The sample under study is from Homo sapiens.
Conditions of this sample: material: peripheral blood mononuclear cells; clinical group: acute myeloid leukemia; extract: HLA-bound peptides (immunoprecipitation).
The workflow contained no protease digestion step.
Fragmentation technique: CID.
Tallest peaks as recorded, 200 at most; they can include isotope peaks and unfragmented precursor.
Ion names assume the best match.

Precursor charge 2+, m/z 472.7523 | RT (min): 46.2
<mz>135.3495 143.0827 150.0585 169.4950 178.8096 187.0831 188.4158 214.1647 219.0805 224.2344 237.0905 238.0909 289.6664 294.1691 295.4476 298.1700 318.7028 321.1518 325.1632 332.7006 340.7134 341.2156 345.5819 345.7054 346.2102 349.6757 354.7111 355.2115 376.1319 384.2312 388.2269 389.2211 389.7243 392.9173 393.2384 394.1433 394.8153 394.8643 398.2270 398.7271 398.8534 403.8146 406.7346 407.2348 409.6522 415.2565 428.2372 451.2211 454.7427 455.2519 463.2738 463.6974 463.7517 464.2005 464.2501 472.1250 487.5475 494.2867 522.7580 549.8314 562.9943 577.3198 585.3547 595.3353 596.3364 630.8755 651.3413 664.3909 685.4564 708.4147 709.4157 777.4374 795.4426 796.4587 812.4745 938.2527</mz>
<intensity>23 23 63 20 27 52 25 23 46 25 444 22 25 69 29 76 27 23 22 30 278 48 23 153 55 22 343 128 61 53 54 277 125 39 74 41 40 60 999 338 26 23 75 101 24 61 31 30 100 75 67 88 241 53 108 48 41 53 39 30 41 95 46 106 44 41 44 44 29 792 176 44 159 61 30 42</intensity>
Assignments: 150.06 -> y1 | 237.09 -> y2 | 451.22 -> y4 | 651.34 -> y6 | 294.17 -> b2 | 393.24 -> b3 | 494.29 -> b4 | 595.34 -> b5 | 298.17 -> b5²⁺ | 708.41 -> b6 | 354.71 -> b6²⁺ | 795.44 -> b7 | 398.23 -> b7²⁺ | 219.08 -> y2-H2O | 577.32 -> b5-H2O | 345.71 -> b6-H2O²⁺ | 777.44 -> b7-H2O | 389.22 -> b7-H2O²⁺ | 463.75 -> precursor-H2O²⁺ | 415.26 -> internal VTTI | 346.21 -> b6-H2O²⁺ M+1 | 355.21 -> b6²⁺ M+1 | 389.72 -> b7-H2O²⁺ M+1 | 398.73 -> b7²⁺ M+1 | 464.25 -> precursor-H2O²⁺ M+1 | 596.34 -> b5 M+1 | 709.42 -> b6 M+1
Top hit: HRVTTISM (prob. 99%)
Mass error: -0.9 ppm; Share of listed intensity explained: 69%; Backbone bonds with an ion: 6 of 7; Precursor neutral mass: 943.490 Da; Order not fixed by the main ion series: H1-R2